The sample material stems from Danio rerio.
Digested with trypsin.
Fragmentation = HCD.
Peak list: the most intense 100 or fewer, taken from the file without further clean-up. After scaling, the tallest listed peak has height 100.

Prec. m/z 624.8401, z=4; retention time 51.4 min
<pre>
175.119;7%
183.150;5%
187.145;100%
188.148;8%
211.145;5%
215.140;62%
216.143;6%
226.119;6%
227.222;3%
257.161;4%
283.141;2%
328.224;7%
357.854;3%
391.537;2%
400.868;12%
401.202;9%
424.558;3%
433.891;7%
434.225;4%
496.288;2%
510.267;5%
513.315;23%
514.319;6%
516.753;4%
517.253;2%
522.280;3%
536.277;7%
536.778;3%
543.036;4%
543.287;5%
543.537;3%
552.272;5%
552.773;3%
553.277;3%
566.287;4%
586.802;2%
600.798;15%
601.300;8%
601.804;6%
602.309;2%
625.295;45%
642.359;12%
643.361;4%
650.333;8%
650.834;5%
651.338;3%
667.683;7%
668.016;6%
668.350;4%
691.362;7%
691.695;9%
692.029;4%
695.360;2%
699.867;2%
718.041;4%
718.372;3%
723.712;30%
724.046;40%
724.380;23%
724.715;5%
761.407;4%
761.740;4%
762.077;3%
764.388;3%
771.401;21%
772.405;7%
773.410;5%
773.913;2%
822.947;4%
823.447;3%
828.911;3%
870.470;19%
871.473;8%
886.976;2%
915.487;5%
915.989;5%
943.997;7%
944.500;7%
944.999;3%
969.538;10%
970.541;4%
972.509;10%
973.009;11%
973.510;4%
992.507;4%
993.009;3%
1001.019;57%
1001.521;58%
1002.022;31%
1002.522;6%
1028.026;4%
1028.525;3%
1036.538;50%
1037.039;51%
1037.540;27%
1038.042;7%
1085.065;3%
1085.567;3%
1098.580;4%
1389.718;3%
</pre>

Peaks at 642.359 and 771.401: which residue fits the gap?
The spacing of 129.042 matches glutamate (E), whose residue mass is 129.043.

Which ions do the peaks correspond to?
- y1, 175.119
- int LP-CO, 183.150
- a2, 187.145
- a2 13C, 188.148
- int LP, 211.145
- b2, 215.140
- b2 13C, 216.143
- int PAG, 226.119
- y4++, 257.161
- int PAGG, 283.141
- b3, 328.224
- y4-NH3, 496.288
- y4, 513.315
- y4 13C, 514.319
- y21++++, 543.036
- y21++++ 13C, 543.287
- y21++++ 13C2, 543.537
- y5, 642.359
- y5 13C, 643.361
- y19+++, 667.683
- y19+++ 13C, 668.016
- y19+++ 13C2, 668.350
- y20+++, 691.362
- y20+++ 13C, 691.695
- y20+++ 13C2, 692.029
- y12++, 695.360
- y21+++, 723.712
- y21+++ 13C, 724.046
- y21+++ 13C2, 724.380
- y21+++ 13C3, 724.715
- y22+++, 761.407
- y22+++ 13C, 761.740
- y22+++ 13C2, 762.077
- y6, 771.401
- y6 13C, 772.405
- y6 13C2, 773.410
- y14++, 822.947
- y14++ 13C, 823.447
- y7, 870.470
- y7 13C, 871.473
- y15++, 886.976
- y16++, 915.487
- y16++ 13C, 915.989
- y17++, 943.997
- y17++ 13C, 944.500
- y17++ 13C2, 944.999
- y8, 969.538
- y8 13C, 970.541
- y18++, 972.509
- y18++ 13C, 973.009
- y18++ 13C2, 973.510
- y19++, 1001.019
- y19++ 13C, 1001.521
- y19++ 13C2, 1002.022
- y19++ 13C3, 1002.522
- y20-NH3++, 1028.026
- y20-NH3++ 13C, 1028.525
- y20++, 1036.538
- y20++ 13C, 1037.039
- y20++ 13C2, 1037.540
- y20++ 13C3, 1038.042
- y21++, 1085.065
- y21++ 13C, 1085.567
- y9, 1098.580
- y12, 1389.718

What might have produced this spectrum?
TILPAGGGGQVRPGHEVVEEPIQR
Probability: 0.99